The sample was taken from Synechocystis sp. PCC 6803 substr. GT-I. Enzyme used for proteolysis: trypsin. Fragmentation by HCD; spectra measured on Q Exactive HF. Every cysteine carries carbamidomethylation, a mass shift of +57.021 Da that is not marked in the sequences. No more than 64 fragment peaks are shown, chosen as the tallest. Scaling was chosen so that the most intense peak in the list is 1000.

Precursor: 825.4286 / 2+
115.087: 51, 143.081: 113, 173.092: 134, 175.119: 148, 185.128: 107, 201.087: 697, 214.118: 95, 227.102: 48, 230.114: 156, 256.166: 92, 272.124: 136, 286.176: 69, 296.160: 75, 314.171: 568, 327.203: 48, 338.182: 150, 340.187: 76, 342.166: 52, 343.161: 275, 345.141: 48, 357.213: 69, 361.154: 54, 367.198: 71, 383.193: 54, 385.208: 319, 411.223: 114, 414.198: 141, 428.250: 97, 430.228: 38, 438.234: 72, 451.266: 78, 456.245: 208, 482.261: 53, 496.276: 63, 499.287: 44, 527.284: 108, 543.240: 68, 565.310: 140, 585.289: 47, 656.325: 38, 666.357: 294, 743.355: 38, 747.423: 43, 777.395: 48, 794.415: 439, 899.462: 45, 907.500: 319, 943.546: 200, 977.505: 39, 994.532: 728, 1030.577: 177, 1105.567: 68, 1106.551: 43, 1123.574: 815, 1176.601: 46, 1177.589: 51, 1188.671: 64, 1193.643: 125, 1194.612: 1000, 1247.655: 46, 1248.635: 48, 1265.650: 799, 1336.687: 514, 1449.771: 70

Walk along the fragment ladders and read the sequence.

A precursor at m/z 825.4286 with charge 2+ means a neutral mass of 1648.843 Da.

With water plus a proton (19.018) as the starting point, the y ladder from the C-terminus reads:
y1 175.119: +156.101 = R
y2 338.182: +163.063 = Y
y3 451.266: +113.084 = L/I
y4 565.310: +114.044 = N
y5 666.357: +101.047 = T
y6 794.415: +128.058 = Q
y7 907.500: +113.085 = L/I
y8 994.532: +87.032 = S
y9 1123.574: +129.042 = E
y10 1194.612: +71.038 = A
y11 1265.650: +71.038 = A
y12 1336.687: +71.037 = A
y13 1449.771: +113.084 = L/I
MH+ minus the last y ion: 200.08 = a gap (could be A + E, in either order)

b series, N-terminal residue first, counted from a proton (1.007):
b2 201.087: +200.080 = a gap (could be A + E, in either order)
b3 314.171: +113.084 = L/I
b4 385.208: +71.037 = A
b5 456.245: +71.037 = A
b6 527.284: +71.039 = A
b7 656.325: +129.041 = E
b8 743.355: +87.030 = S

What the steps support is [gap 200.080]LAAAESLQTNLYR; they leave the rest open. L stands for leucine or isoleucine, which have the same mass.

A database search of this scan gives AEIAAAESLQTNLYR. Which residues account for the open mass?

200.080 Da is AE, whose residues add up to 200.080.
Its calculated mass is 1648.842 Da, and the precursor gives 1648.843.

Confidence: 99%
Interpreted peaks:
* 175.119 = y1
* 338.182 = y2
* 451.266 = y3
* 565.310 = y4
* 666.357 = y5
* 794.415 = y6
* 907.500 = y7
* 994.532 = y8
* 1123.574 = y9
* 1194.612 = y10
* 1265.650 = y11
* 1336.687 = y12
* 1449.771 = y13
* 201.087 = b2
* 314.171 = b3
* 385.208 = b4
* 456.245 = b5
* 527.284 = b6
* 656.325 = b7
* 743.355 = b8
* 777.395 = y6-NH3
* 977.505 = y8-NH3
* 1105.567 = y9-H2O
* 1106.551 = y9-NH3
* 1176.601 = y10-H2O
* 1177.589 = y10-NH3
* 296.160 = b3-H2O
* 367.198 = b4-H2O
* 438.234 = b5-H2O
* 173.092 = a2
* 286.176 = a3
* 357.213 = a4
* 428.250 = a5
* 499.287 = a6
* 115.087 = internal-AA-CO
* 143.081 = internal-AA
* 185.128 = internal-IA
* 214.118 = internal-AAA
* 230.114 = internal-QT
* 256.166 = internal-IAA
* 272.124 = internal-AAE
* 327.203 = internal-IAAA
* 343.161 = internal-AAAE
* 430.228 = internal-SLQT